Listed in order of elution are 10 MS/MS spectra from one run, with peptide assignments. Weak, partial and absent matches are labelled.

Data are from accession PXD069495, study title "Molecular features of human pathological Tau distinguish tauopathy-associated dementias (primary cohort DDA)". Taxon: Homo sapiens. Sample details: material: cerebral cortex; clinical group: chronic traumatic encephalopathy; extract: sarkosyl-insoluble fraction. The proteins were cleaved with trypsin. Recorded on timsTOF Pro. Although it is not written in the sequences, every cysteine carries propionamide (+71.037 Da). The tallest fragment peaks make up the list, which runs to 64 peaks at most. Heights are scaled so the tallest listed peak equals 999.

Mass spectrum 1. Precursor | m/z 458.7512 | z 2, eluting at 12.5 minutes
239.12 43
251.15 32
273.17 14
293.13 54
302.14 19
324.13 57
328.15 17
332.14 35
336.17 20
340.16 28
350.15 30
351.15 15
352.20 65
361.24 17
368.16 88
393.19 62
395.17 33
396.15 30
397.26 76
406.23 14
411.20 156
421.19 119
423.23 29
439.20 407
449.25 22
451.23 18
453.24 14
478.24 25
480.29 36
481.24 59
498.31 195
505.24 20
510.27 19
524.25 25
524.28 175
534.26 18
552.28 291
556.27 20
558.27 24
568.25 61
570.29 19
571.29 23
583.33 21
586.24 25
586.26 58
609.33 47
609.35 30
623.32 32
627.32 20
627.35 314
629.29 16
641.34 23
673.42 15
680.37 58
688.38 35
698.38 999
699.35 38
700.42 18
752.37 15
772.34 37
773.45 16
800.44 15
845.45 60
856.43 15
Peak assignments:
ion	m/z
y3 +HIK	397.26
y4 +T	498.31
y5 +E	627.35
y6 +A	698.38
y7 +F	845.45
y7^2	423.23
y4-H2O	480.29
y5-H2O	609.33
y6-H2O	680.37
b7-H2O	752.37
internal AET	302.14
internal ETH-H2O	350.15
internal THI	352.20
internal ETH	368.16
internal AETH	439.20
internal ETHI	481.24
First choice: AFAETHIK
Assignment confidence: 0.90
Chemical formula: C42H65N11O12
Cleavages seen: 5 of 7
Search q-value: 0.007

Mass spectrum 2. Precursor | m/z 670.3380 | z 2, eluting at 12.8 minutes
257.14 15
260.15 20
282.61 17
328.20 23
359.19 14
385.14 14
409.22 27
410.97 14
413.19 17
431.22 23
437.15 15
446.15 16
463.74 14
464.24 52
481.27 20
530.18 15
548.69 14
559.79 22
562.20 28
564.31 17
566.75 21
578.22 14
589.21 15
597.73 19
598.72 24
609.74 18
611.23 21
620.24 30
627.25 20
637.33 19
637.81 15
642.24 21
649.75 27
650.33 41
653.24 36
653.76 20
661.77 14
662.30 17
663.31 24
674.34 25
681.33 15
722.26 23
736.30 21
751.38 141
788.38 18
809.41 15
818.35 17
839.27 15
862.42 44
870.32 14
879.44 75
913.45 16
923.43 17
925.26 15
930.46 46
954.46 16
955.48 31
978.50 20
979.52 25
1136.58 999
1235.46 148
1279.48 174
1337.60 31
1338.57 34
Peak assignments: none made
First choice: not identified

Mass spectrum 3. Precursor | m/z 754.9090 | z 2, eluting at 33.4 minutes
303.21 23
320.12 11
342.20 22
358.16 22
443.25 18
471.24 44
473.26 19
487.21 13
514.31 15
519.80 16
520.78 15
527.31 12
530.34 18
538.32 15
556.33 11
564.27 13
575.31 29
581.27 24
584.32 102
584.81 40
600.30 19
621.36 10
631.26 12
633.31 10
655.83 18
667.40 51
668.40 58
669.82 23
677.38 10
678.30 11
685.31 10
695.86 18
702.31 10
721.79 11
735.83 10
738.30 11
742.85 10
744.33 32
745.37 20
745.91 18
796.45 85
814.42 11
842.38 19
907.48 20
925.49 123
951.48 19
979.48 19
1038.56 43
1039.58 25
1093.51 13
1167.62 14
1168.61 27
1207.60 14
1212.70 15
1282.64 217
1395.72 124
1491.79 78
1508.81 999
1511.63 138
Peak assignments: none made
First choice: no reliable match

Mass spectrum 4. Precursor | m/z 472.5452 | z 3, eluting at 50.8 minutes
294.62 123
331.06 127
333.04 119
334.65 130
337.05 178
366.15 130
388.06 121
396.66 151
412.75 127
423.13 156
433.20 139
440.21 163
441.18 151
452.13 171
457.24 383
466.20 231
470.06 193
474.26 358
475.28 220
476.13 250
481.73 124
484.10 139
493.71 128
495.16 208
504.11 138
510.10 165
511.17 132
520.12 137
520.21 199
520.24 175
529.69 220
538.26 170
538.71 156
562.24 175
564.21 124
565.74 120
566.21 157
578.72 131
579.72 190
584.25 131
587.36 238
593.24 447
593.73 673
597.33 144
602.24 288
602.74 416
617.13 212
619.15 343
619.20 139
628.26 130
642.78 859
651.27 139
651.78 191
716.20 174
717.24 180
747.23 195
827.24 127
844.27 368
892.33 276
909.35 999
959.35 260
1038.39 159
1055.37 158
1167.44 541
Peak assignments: none made
First choice: none found

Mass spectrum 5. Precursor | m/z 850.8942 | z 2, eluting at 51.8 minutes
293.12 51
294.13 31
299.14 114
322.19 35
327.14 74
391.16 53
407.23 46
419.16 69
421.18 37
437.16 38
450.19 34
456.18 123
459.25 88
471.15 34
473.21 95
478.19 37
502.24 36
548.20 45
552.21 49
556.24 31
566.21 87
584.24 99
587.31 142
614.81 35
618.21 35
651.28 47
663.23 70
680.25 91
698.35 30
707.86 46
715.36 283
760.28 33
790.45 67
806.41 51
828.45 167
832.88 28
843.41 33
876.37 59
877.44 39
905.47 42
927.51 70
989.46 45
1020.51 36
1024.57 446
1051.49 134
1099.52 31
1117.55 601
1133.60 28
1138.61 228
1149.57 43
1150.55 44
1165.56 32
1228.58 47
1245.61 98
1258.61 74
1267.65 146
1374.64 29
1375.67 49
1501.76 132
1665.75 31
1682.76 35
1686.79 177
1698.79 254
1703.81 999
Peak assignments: none made
First choice: unknown

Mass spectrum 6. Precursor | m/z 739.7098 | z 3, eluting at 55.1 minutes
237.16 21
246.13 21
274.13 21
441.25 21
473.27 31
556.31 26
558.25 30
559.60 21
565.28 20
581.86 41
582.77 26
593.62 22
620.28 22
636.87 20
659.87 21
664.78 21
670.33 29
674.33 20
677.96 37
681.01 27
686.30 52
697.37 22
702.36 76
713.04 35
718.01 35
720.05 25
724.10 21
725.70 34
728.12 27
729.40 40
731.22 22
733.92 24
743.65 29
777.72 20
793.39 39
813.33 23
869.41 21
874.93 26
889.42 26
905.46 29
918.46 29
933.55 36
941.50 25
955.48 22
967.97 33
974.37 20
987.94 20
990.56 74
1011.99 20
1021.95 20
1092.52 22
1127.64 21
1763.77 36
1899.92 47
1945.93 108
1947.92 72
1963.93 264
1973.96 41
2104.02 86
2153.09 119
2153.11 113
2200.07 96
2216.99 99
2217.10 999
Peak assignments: none made
First choice: no peptide assigned

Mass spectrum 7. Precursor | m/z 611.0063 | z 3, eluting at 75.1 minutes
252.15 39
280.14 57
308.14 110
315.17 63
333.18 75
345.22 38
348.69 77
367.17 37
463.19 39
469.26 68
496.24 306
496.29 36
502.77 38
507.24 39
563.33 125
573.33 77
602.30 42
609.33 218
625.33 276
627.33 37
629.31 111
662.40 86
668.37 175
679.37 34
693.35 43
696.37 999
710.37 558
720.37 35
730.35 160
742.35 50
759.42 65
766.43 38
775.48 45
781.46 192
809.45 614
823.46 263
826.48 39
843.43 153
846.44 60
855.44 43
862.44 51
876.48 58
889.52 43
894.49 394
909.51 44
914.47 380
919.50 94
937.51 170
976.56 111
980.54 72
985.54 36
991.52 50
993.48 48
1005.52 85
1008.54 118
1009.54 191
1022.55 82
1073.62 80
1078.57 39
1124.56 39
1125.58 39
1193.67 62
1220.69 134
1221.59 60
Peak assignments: none made
First choice: no confident match

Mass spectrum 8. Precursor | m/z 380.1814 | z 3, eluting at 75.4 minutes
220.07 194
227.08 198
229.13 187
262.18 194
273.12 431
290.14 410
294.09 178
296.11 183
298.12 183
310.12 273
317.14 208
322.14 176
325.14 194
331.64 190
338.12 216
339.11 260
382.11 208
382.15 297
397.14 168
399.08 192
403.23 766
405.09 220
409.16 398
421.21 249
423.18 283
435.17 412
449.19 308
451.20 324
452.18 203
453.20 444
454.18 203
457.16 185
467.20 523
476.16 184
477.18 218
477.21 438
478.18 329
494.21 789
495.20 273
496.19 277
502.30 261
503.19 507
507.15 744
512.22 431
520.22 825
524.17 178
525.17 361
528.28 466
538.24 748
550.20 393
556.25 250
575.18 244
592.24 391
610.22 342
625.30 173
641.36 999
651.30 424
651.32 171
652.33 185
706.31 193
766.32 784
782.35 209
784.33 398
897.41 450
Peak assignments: none made
First choice: unidentified

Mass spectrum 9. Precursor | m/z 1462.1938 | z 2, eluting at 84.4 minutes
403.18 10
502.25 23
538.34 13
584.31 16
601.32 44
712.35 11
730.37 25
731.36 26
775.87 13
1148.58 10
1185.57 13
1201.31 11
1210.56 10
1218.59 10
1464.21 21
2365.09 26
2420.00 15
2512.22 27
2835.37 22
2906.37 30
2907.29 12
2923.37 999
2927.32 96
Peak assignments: none made
First choice: no peptide assigned

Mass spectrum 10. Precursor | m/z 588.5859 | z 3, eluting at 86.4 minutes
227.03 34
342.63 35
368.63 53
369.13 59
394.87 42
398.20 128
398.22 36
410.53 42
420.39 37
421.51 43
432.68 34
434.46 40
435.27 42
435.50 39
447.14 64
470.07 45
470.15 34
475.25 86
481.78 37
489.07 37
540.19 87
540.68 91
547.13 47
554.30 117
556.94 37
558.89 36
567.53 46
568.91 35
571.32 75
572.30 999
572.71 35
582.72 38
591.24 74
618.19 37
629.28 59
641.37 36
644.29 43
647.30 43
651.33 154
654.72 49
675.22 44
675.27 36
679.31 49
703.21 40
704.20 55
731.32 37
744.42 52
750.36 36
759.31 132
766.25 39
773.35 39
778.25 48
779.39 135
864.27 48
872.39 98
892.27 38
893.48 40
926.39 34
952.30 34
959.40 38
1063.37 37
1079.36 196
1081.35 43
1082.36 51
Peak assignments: none made
First choice: unidentified